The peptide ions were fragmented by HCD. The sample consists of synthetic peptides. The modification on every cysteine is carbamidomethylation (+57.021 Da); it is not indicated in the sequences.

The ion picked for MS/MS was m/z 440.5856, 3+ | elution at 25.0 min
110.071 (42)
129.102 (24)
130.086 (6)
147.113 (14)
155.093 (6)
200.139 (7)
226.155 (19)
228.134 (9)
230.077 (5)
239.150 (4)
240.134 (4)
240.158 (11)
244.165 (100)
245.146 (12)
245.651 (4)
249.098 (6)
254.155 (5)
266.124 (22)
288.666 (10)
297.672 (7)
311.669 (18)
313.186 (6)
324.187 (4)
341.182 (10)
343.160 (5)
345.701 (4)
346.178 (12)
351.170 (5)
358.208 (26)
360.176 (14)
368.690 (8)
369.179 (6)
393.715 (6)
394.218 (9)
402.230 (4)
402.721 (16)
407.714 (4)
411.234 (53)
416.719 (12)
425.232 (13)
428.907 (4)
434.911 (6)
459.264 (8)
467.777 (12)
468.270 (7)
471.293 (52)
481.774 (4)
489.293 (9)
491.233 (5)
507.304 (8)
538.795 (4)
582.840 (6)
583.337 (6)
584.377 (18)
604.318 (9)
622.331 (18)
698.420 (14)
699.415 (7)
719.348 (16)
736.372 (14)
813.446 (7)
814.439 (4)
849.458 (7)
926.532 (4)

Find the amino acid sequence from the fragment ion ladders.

The neutral mass of the precursor (m/z 440.5856, 3+) is 1318.735 Da.

y ladder, starting at 19.018 for water plus a proton, read from the C-terminus:
y1 147.113: +128.095 = K
y2 244.165: +97.052 = P
y3 358.208: +114.043 = N
y4 471.293: +113.085 = L/I
y5 584.377: +113.084 = L/I
y6 698.420: +114.043 = N
y7 813.446: +115.026 = D
y8 926.532: +113.086 = L/I
MH+ minus the last y ion: 393.21 = an open gap

Series: b; read from: N-terminus; start: a proton (1.007):
b2 266.124: +265.117 = possibly H + Q
b3 394.218: +128.094 = K
b4 507.304: +113.086 = L/I
b5 622.331: +115.027 = D
b6 736.372: +114.041 = N
b7 849.458: +113.086 = L/I

The steps fix [265.117 Da]KLDNLLNPK, where a mass stands for residues that they leave open. L is written for L/I.

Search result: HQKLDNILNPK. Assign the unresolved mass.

The gap of 265.117 is HQ, calculated 265.117.
Whole peptide: calculated 1318.736 Da, measured 1318.735.

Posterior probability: 0.99
Fragment assignments: 110.071: imm H, 129.102: y1-18, 130.086: y1-17, 147.113: y1, 200.139: internal NI-28, 226.155: y2-18, 228.134: internal NI, 230.077: internal DN, 244.165: y2, 249.098: b2-17, 254.155: b4^2+, 266.124: b2, 311.669: b5^2+, 341.182: y3-17, 343.160: internal LDN, 358.208: y3, 360.176: b6-17^2+, 368.690: b6^2+, 394.218: b3, 416.719: b7-17^2+, 425.232: b7^2+, 434.911: precursor-17^3+, 471.293: y4, 481.774: b8^2+, 489.293: b4-18, 507.304: b4, 538.795: b9^2+, 582.840: y10-18^2+, 583.337: y10-17^2+, 584.377: y5, 604.318: b5-18, 622.331: b5, 698.420: y6, 719.348: b6-17, 736.372: b6, 813.446: y7, 849.458: b7, 926.532: y8